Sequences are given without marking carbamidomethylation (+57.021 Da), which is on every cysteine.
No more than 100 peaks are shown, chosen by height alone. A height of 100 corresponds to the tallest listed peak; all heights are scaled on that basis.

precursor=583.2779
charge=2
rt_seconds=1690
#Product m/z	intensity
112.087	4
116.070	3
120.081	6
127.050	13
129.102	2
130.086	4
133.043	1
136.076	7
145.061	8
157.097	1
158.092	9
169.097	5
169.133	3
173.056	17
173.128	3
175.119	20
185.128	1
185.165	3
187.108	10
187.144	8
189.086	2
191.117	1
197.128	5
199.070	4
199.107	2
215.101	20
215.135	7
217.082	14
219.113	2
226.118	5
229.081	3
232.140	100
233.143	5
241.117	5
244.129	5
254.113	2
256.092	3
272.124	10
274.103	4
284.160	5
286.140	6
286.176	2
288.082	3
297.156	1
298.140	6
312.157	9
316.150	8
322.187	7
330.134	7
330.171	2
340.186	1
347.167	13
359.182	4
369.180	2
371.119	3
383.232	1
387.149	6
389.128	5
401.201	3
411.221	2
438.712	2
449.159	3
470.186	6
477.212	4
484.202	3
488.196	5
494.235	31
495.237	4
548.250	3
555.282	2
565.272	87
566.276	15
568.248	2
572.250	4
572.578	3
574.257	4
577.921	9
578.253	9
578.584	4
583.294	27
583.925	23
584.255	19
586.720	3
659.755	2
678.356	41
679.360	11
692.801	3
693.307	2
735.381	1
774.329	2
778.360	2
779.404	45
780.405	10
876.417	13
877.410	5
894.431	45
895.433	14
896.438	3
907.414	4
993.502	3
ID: GDVDTLAFDGR, 0.99
Modified residues: none
Monoisotopic mass: 1164.5411 Da
Matched intensity: 69%
Organism: Homo sapiens
Precursor neutral mass: 1164.541 Da
Matched peaks: 112.087 [imm R-NH3] | 120.081 [imm F] | 145.061 [a2] | 158.092 [y1-NH3] | 173.056 [b2] | 175.119 [y1] | 185.128 [int(LA)] | 187.108 [int(DV-CO)] | 189.086 [int(DT-CO)] | 191.117 [int(AF-CO)] | 199.070 [int(DT-H2O)] | 215.101 [int(DV)] | 217.082 [int(DT)] | 219.113 [int(AF)] | 232.140 [y2] | 233.143 [y2 isotope] | 244.129 [a3] | 254.113 [b3-H2O] | 272.124 [b3] | 286.176 [int(TLA)] | 298.140 [int(VDT-H2O)] | 316.150 [int(VDT)] | 347.167 [y3] | 387.149 [b4] | 401.201 [int(DTLA)] | 438.712 [y8-H2O^2+] | 470.186 [b5-H2O] | 477.212 [y4-NH3] | 488.196 [b5] | 494.235 [y4] | 495.237 [y4 isotope] | 548.250 [y5-NH3] | 565.272 [y5] | 566.276 [y5 isotope] | 678.356 [y6] | 679.360 [y6 isotope] | 779.404 [y7] | 780.405 [y7 isotope] | 876.417 [y8-H2O] | 894.431 [y8] | 895.433 [y8 isotope] | 896.438 [y8 2nd isotope] | 993.502 [y9]

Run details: Sample origin: Homo sapiens. MS/MS fragmentation: HCD.